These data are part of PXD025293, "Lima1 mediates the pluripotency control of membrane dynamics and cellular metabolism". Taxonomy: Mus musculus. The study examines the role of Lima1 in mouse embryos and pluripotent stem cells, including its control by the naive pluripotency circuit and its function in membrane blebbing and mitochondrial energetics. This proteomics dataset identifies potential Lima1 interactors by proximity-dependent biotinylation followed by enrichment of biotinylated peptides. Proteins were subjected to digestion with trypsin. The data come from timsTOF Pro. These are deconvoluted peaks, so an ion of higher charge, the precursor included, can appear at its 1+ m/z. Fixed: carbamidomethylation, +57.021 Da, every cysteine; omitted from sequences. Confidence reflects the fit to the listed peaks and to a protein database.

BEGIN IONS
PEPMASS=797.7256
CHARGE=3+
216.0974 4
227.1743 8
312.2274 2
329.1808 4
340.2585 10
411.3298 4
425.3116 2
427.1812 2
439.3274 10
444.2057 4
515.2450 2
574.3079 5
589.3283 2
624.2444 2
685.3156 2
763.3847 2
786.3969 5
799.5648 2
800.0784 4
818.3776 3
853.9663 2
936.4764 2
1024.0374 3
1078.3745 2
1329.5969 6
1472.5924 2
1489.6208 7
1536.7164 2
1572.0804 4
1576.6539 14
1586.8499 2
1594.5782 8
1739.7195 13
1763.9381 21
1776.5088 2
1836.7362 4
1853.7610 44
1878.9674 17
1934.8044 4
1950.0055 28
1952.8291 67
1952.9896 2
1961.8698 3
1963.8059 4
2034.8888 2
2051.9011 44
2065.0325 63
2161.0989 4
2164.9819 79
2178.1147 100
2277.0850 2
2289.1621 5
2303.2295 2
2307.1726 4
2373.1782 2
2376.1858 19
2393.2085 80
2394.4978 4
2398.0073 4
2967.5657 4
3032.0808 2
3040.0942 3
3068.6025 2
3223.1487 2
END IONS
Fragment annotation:
574.3079 y_4
818.3776 y_6 +ED
1329.5969 y_10
1489.6208 y_11 +C
1576.6539 y_12 +S
1739.7195 y_13 +Y
1853.7610 y_14 +N
1952.8291 y_15 +V
2051.9011 y_16 +V
2164.9819 y_17 +L
227.1743 b_2 +LI
340.2585 b_3 +L
439.3274 b_4 +V
1472.5924 y_11-NH3
1836.7362 y_14-NH3
1934.8044 y_15-H2O
411.3298 a_4
312.2274 int. LVV
425.3116 int. ILVV
Putative IDs: {"LILVVNYSCPNHYEDYVHR": "99%"}
PTMs: only the fixed ones
Chemical formula: C108H159N29O31S
Calculated mass: 2390.1478 Da
Bonds covered: 10 of 18
Taxon: Mus musculus
Specificity: one end was not made by the enzyme